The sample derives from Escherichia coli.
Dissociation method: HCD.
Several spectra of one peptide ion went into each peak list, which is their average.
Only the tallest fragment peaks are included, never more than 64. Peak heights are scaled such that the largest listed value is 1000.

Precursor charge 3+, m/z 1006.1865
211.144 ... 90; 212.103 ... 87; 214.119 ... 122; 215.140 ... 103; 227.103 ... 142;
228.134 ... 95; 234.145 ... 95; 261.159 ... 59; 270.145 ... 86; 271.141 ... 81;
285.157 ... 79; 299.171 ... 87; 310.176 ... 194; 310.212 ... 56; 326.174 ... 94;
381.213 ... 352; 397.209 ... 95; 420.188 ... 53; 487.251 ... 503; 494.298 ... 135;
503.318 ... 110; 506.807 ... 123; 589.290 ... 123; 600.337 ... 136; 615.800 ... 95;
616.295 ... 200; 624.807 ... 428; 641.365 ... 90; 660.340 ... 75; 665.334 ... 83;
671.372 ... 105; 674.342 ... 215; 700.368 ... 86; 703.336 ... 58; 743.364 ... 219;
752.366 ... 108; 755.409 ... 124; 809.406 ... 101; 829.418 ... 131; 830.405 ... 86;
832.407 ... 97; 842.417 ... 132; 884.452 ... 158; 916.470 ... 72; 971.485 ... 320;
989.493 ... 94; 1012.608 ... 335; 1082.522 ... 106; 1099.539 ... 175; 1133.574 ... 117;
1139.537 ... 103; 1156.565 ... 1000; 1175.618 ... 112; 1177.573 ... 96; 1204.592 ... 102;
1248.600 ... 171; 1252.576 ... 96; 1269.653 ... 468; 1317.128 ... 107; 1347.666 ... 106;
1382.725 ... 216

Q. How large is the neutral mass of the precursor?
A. 3015.538 Da, the result of (m/z minus 1.00728) times 3.

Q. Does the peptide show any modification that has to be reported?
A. None.

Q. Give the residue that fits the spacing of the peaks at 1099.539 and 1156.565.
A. Here the gap is 57.026, a match for glycine (G) with its residue mass of 57.021.

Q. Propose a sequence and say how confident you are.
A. VNGMGKLESFNAVSSLILGQSENFIAYK (0.99)

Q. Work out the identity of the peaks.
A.
b2 214.12
FI internal 261.16
b3 271.14
NAV internal 285.16
LGQ internal 299.17
y2 310.18
y3 381.21
SFNA internal 420.19
y4 494.30
b11(2+) 589.29
b12-18(2+) 615.80
b12-17(2+) 616.30
b12(2+) 624.81
y5 641.37
b13-18(2+) 665.33
b13(2+) 674.34
b15-18(2+) 752.37
y6 755.41
b16-17(2+) 809.41
b8 829.42
y7 884.45
b9 916.47
y8 971.49
y9-17 1082.52
y9 1099.54
y10-17 1139.54
y10 1156.57
b11 1177.57
b12 1248.60
y11 1269.65
b13 1347.67
y12 1382.73